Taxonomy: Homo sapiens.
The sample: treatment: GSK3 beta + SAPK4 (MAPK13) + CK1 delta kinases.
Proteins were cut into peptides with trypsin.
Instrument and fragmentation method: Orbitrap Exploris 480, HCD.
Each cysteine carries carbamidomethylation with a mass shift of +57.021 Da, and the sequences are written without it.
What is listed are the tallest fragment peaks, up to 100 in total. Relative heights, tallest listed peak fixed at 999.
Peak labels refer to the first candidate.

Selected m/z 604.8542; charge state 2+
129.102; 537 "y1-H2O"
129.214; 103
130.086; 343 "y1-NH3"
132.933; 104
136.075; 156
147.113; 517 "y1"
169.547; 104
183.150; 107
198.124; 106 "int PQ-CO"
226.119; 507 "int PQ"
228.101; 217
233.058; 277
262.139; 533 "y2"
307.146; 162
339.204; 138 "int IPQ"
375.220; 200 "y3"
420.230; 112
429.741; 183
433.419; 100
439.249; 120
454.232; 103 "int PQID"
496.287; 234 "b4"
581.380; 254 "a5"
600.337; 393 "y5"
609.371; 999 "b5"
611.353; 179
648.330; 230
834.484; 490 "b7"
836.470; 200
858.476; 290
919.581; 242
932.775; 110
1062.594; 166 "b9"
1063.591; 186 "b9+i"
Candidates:
1) [Delta:H(2)C(2)]-RIEAIPQIDK, 0.70